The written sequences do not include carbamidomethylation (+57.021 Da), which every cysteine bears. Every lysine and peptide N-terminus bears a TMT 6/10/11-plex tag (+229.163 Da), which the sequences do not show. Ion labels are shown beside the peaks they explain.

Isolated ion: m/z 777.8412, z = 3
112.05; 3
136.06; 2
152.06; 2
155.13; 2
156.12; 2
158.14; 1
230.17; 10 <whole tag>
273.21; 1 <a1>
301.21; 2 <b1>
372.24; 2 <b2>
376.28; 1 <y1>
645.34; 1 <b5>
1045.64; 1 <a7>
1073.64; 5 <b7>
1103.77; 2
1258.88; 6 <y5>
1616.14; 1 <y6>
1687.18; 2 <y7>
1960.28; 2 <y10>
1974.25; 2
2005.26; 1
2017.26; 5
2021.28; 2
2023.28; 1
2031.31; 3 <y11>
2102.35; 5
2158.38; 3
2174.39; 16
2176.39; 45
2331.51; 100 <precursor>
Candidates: {"AASGEAKPKAKK": "90%"}
PTMs: only the fixed ones
Molecular formula: C91[13C]20H192N21[15N]5O26
Share of listed intensity explained: 60%
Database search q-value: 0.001

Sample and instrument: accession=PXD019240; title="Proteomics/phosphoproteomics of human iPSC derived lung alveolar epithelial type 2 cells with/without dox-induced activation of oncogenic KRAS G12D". Sample origin: Homo sapiens. The peptides come from proteins digested with trypsin. Mass spectrometer: Q Exactive HF-X. Charge deconvolution was applied to those fragments whose charge was readable.